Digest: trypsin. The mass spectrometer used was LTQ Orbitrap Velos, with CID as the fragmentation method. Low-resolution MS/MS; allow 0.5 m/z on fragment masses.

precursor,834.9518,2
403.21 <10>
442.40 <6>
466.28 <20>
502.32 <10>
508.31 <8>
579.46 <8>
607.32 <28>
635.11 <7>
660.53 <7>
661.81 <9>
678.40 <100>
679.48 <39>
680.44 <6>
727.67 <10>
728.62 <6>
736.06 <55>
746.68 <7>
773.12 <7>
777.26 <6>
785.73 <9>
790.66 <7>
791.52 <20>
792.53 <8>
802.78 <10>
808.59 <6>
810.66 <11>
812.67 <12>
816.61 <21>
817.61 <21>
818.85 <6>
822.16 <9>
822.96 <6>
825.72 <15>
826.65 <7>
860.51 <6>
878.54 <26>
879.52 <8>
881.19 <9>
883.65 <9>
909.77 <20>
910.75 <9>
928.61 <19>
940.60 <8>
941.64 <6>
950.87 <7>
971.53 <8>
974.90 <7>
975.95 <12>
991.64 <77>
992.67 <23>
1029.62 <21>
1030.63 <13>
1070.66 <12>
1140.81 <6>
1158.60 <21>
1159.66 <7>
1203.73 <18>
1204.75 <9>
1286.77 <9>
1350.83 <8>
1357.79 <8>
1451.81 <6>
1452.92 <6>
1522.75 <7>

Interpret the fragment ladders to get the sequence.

Given a precursor m/z of 834.9518 and a charge of 2+, the neutral mass equals 1667.889 Da.

Stepping through the y ions from the C-terminus, beginning from water plus a proton (19.018):
y(n) 466.28: +447.26 = an unassigned stretch
y(n) 678.40: +212.12 = a gap consistent with D + P, or L/I + V
y(n) 791.52: +113.12 = L/I
y(n) 928.61: +137.09 = H
y(n) 1029.62: +101.01 = T
y(n) 1158.60: +128.98 = E
y(n) 1286.77: +128.17 = K/Q
y(n) 1357.79: +71.02 = A
What remains between the final y ion and the whole peptide (MH+)? 311.11 = a gap consistent with C(+71.04) + H

b ions in order from the N-terminus, measured from a proton (1.007):
b(n) 878.54: +877.53 = an unassigned stretch
b(n) 991.64: +113.10 = L/I
b(n) 1203.73: +212.09 = a gap consistent with D + P, or L/I + V
b(n) 1350.83: +147.10 = F
b(n) 1451.81: +100.98 = T
b(n) 1522.75: +70.94 = A
Interval from the last b ion to the full peptide (MH+ less H2O): 128.14 = K/Q

Together the steps give <gap 311.11>A(K/Q)ETHL<gap 212.09>FTA(K/Q), with each open stretch written as its mass. Leu and Ile weigh the same, so both are written L.

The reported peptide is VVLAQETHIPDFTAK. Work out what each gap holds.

- VVL: calculated 311.221, observed 311.11
- PD: calculated 212.080, observed 212.09
Calculated mass 1667.888 Da; observed 1667.889 Da.

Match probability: 99%
Fragment annotation:
466.28	y4
660.53	y6-H2O
678.40	y6
679.48	y6 isotope
736.06	y13²⁺
785.73	y14²⁺
791.52	y7
792.53	y7 isotope
860.51	b8-H2O
878.54	b8
879.52	b8 isotope
928.61	y8
991.64	b9
992.67	b9 isotope
1029.62	y9
1030.63	y9 isotope
1070.66	b10-H2O
1158.60	y10
1159.66	y10 isotope
1203.73	b11
1204.75	b11 isotope
1286.77	y11
1350.83	b12
1357.79	y12
1451.81	b13
1522.75	b14